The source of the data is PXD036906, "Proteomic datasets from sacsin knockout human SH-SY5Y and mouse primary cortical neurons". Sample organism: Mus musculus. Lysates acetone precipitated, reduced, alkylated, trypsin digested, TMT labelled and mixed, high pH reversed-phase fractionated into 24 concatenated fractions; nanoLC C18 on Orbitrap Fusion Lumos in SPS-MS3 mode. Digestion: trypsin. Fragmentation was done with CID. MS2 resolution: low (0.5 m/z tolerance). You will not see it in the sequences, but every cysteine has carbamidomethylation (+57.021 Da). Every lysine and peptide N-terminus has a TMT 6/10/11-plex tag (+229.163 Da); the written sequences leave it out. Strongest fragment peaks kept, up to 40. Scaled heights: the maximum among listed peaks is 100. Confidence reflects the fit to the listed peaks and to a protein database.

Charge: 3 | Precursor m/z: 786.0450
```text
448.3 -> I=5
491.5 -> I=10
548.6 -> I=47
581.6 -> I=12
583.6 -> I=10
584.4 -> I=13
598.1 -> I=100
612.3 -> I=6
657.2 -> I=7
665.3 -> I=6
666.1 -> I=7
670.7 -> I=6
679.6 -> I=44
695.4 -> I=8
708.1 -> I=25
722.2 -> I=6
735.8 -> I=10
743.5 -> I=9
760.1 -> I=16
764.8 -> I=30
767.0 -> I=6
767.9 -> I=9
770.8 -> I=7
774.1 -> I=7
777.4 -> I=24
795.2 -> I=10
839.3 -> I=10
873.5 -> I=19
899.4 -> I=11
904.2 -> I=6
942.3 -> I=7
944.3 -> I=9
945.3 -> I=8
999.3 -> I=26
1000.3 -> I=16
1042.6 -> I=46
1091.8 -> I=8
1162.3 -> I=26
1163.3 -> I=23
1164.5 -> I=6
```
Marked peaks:
598.1: b7²⁺
548.6: b6²⁺
679.6: b8²⁺
1162.3: y9
999.3: y8
708.1: b9²⁺
1163.3: y9+i
1000.3: y8+i
581.6: y9²⁺
839.3: b11²⁺
795.2: y6
942.3: y7
904.2: b12²⁺
448.3: y3
First choice: IHWWENVYGFDMTCIR
ID confidence: firm
Modifications: only the fixed ones
Elemental formula: C106[13C]4H155N26[15N]O27S2
Mass error: +0.0 ppm
Share of listed intensity explained: 54%
Cleavages seen: 8 of 15
Organism: Mus musculus
Order not fixed by the main ion series: I1-N6, C14-R16